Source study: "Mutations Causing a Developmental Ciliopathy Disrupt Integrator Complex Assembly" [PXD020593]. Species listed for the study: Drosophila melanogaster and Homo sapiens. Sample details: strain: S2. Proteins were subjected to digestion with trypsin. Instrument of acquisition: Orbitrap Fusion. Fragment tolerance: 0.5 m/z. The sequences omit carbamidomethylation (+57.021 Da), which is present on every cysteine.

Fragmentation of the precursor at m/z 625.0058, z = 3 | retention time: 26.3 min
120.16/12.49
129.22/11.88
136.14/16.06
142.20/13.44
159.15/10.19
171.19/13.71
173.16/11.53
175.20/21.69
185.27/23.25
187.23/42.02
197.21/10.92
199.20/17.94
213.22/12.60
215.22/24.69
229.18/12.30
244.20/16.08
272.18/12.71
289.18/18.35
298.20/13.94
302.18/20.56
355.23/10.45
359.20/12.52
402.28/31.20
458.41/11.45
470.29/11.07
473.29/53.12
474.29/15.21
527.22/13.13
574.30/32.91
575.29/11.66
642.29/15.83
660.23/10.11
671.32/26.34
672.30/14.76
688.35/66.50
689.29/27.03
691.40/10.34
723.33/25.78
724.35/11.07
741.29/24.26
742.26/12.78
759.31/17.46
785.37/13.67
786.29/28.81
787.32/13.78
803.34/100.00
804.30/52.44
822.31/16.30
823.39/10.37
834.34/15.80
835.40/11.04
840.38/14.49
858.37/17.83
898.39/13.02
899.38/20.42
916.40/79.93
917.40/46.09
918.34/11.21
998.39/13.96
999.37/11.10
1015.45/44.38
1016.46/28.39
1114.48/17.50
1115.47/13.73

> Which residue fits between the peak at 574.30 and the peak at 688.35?
The two peaks differ by 114.05; this matches asparagine (N), residue mass 114.04.

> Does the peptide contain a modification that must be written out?
No.

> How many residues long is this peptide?
Residue count: 18.

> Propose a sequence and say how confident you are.
  LTTAADSVVVLDNTALNR (secure, 99%)

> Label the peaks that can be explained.
175.20 y1+, 289.18 y2+, 402.28 y3+, 473.29 y4+, 574.30 y5+, 688.35 y6+, 803.34 y7+, 916.40 y8+, 1015.45 y9+, 1114.48 y10+, 215.22 b2+, 458.41 b5+, 660.23 b7+, 759.31 b8+, 858.37 b9+, 272.18 y2-NH3+, 671.32 y6-NH3+, 785.37 y7-H2O+, 786.29 y7-NH3+, 898.39 y8-H2O+, 899.38 y8-NH3+, 298.20 b3-H2O+, 741.29 b8-H2O+, 470.29 b10-H2O++, 187.23 a2+, 474.29 y4+ isotope, 575.29 y5+ isotope, 672.30 y6-NH3+ isotope, 689.29 y6+ isotope, 742.26 b8-H2O+ isotope, 787.32 y7-NH3+ isotope, 804.30 y7+ isotope, 917.40 y8+ isotope, 1016.46 y9+ isotope, 1115.47 y10+ isotope

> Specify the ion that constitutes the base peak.
The annotation at m/z 803.34 is y7+, which stands for the last 7 residues (DNTALNR), charge 1+.